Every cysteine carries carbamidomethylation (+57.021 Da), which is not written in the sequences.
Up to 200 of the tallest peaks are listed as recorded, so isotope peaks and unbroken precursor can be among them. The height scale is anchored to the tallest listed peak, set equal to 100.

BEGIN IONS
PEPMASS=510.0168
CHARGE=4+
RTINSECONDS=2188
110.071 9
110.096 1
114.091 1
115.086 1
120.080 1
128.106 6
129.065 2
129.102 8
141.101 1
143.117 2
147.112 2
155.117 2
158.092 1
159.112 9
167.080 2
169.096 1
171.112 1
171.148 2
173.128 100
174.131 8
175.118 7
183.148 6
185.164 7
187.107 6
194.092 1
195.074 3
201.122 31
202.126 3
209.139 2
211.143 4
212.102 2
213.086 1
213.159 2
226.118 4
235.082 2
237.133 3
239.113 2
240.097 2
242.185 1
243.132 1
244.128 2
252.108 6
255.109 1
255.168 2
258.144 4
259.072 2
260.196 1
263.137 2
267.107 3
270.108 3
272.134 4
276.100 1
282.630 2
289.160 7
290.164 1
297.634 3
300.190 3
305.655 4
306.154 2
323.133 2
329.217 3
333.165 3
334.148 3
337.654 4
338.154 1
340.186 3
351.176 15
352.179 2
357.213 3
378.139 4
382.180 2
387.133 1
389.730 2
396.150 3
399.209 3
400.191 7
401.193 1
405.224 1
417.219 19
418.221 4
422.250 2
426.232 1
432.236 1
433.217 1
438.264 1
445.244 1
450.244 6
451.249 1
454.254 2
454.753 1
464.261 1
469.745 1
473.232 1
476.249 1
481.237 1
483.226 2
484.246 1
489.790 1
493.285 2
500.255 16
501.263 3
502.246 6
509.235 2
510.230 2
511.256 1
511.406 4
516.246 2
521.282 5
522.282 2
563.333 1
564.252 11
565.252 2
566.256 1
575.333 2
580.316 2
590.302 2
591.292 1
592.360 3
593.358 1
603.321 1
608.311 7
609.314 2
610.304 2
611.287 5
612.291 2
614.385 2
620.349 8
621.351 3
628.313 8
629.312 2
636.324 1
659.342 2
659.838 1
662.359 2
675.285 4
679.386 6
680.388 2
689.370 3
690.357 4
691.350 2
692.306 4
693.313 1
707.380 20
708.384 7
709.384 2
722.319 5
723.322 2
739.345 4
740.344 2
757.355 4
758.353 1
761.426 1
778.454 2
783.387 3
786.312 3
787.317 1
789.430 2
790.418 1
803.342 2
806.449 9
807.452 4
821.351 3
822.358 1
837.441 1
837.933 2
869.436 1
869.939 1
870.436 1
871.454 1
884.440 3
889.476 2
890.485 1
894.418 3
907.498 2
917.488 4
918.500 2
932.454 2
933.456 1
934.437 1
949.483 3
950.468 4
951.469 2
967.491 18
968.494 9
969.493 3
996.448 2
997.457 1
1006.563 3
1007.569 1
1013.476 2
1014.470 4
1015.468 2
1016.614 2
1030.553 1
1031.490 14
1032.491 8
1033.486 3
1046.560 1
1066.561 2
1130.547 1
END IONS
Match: TVVSGLVNHVPLEQM[Oxidation]QNR - almost certain, 99%
Chemical formula: C86H145N27O28S; Calculated monoisotopic mass: 2036.0473 Da; Mass error: -4.5 ppm; Explained intensity: 60%; From protein: Aminoacyl tRNA synthase complex-interacting multifunctional protein 1 (AIMP1, Q12904); Position in protein: 188-205; Organism: Homo sapiens; Order not shown by the fragments: T1-V2, S4-H9
Peak labels: immonium H 110.071; int(GL-CO) 143.117; y1-NH3+ 158.092; int(VS-CO) 159.112; int(VS-H2O) 169.096; int(GL) 171.112; a2+ 173.128; a2+ isotope 174.131; y1+ 175.118; int(PL-CO) 183.148; int(LV-CO) 185.164; int(VS) 187.107; b2+ 201.122; b2+ isotope 202.126; int(HV-CO) 209.139; int(PL) 211.143; int(LV) 213.159; int(VSG-H2O) 226.118; int(HV) 237.133; int(LE) 243.132; int(VSG) 244.128; int(NH) 252.108; int(SGL) 258.144; y2-NH3+ 272.134; int(QM[Oxidation]) 276.100; y4++ 282.630; y2+ 289.160; y2+ isotope 290.164; b3+ 300.190; int(PLE) 340.186; int(VNH) 351.176; int(VNH) isotope 352.179; int(VSGL) 357.213; y3-H2O+ 399.209; y3-NH3+ 400.191; y3-NH3+ isotope 401.193; y3+ 417.219; y3+ isotope 418.221; b5-H2O+ 426.232; b9-H2O++ 445.244; int(VNHV) 450.244; int(VNHV) isotope 451.249; b9++ 454.254; b9++ isotope 454.753; int(LVNH) 464.261; y8-CH4SO++ 484.246; y4-CH4SO+ 500.255; y4-CH4SO+ isotope 501.263; y8++ 516.246; y4+ 564.252; y4+ isotope 565.252; y4+ 2nd isotope 566.256; y5-CH4SO+ 628.313; y5-CH4SO+ isotope 629.312; y5-NH3+ 675.285; y5+ 692.306; y5+ isotope 693.313; y6-CH4SO+ 757.355; y6-CH4SO+ isotope 758.353; y6-H2O+ 803.342; y6+ 821.351; y6+ isotope 822.358; y15++ 869.436; y15++ isotope 869.939; y7-CH4SO+ 870.436; b9-H2O+ 889.476; b9-H2O+ isotope 890.485; b9+ 907.498; y7+ 934.437; y8-CH4SO+ 967.491; y8-CH4SO+ isotope 968.494; y8-CH4SO+ 2nd isotope 969.493; b10+ 1006.563; b10+ isotope 1007.569; y8-H2O+ 1013.476; y8-NH3+ 1014.470; y8-NH3+ isotope 1015.468; y8+ 1031.490; y8+ isotope 1032.491; y8+ 2nd isotope 1033.486; y9-CH4SO+ 1066.561; y9+ 1130.547

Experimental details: Sample source (organism): Homo sapiens. Proteolysis was carried out with trypsin. Fragmentation type: HCD.